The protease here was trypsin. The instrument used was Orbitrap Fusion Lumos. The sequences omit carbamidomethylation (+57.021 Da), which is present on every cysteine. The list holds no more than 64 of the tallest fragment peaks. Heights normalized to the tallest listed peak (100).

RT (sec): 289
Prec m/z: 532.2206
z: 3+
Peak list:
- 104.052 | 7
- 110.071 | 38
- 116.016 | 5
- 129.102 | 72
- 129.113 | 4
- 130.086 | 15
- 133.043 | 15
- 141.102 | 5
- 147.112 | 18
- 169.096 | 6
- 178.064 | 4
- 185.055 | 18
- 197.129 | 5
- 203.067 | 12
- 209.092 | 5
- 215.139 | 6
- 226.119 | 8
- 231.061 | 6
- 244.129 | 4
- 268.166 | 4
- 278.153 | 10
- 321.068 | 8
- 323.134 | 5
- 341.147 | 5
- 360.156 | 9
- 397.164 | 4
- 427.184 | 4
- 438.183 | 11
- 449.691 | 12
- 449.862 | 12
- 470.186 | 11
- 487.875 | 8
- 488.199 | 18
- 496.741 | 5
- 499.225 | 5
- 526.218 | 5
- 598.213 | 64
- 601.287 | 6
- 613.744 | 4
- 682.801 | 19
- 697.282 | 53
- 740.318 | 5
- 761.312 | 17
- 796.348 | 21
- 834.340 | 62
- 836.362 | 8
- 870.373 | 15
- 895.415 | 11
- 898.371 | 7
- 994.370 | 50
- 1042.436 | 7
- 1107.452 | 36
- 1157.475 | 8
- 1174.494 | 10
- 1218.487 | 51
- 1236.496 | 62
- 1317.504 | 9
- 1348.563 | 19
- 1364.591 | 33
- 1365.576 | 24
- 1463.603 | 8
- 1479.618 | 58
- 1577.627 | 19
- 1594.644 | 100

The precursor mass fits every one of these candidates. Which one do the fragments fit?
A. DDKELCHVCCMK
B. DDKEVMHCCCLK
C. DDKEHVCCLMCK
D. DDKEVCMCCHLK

Answer: A
Tally of matched b and y ions: 22 for A, 9 for B, 11 for C and 9 for D.

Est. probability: 99%
Fragment annotation:
104.052 imm. M
110.071 imm. H
129.102 y1-H2O+
130.086 y1-NH3+
133.043 imm. C(cam)
147.112 y1+
203.067 a2+
231.061 b2+
244.129 int DK
278.153 y2+
321.068 int CC
341.147 b3-H2O+
397.164 int CHV
438.183 y3+
449.691 b7++
470.186 b4-H2O+
488.199 b4+
499.225 b8++
526.218 precursor-H2O+++
598.213 y4+
601.287 b5+
682.801 y10++
697.282 y5+
740.318 y11++
761.312 b6+
834.340 y6+
870.373 a7+
898.371 b7+
994.370 y7+
1107.452 y8+
1157.475 b9+
1218.487 y9-H2O+
1236.496 y9+
1317.504 b10+
1364.591 y10+
1479.618 y11+
1594.644 precursor+